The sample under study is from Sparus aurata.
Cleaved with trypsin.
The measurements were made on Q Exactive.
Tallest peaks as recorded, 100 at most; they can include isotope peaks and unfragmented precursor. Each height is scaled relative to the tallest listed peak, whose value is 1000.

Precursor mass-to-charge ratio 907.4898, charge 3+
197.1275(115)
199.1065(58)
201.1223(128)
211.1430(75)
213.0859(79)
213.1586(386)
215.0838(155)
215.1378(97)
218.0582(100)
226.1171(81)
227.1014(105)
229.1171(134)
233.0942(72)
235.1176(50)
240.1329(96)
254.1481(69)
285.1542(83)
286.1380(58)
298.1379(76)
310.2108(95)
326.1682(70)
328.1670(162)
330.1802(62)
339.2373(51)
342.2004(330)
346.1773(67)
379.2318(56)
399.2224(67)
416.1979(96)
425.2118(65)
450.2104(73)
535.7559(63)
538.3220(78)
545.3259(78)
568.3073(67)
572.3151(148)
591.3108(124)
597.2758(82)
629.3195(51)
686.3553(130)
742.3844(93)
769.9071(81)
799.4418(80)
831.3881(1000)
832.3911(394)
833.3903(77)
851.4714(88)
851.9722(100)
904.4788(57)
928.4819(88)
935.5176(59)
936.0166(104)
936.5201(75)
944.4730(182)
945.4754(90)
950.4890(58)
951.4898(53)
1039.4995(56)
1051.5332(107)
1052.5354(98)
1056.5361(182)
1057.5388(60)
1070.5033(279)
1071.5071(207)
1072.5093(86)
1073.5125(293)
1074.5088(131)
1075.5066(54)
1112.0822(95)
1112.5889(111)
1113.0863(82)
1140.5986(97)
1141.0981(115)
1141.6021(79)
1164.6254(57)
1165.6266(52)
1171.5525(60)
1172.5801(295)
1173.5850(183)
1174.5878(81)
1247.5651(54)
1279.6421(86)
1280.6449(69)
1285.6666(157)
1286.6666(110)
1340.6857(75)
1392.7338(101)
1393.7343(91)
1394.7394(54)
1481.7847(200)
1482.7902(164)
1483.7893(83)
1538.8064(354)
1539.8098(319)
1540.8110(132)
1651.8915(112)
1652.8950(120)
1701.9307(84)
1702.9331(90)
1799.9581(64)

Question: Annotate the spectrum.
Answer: {"450.21": "y4+", "597.28": "y5+ +F", "831.39": "y7+ +PH", "416.20": "y7++", "944.47": "y8+ +I", "1073.51": "y9+ +E", "1172.58": "y10+ +V", "1285.67": "y11+ +I", "1481.78": "y13+ +PV", "1538.81": "y14+ +G", "769.91": "y14++", "1651.89": "y15+ +L", "1112.08": "y21++", "1140.60": "y22++ +G", "213.16": "b2+ +LV", "342.20": "b3+ +E", "1164.63": "b23++", "904.48": "b10-H2O+", "197.13": "int(PV)", "201.12": "int(VE-CO)", "211.14": "int(IP)", "226.12": "int(GPA)", "229.12": "int(VE)", "235.12": "int(PH)", "254.15": "int(VGP)", "286.14": "int(EVG)", "310.21": "int(PVI)", "425.21": "int(PAGAQ)", "538.32": "int(PVIVE)", "832.39": "y7+ M+1", "833.39": "y7+ M+2", "945.48": "y8+ M+1", "1074.51": "y9+ M+1", "1075.51": "y9+ M+2", "1112.59": "y21++ M+1", "1113.09": "y21++ M+2", "1141.10": "y22++ M+1", "1141.60": "y22++ M+2", "1173.59": "y10+ M+1", "1174.59": "y10+ M+2", "1286.67": "y11+ M+1", "1482.79": "y13+ M+1", "1483.79": "y13+ M+2", "1539.81": "y14+ M+1", "1540.81": "y14+ M+2", "1652.90": "y15+ M+1"}

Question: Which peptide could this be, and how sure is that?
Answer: LVEVGPAGAQFLGPVIVEIPHFGSMR - 0.99

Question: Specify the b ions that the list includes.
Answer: b2, b3 and b23.

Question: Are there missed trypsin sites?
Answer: Missed sites: 0.

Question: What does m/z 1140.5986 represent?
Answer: m/z 1140.5986 = y22++; the last 22 residues (GPAGAQFLGPVIVEIPHFGSMR), charge 2+.

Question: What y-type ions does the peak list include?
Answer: y4, y5, y7, y8, y9, y10, y11, y13, y14, y15, y21 and y22.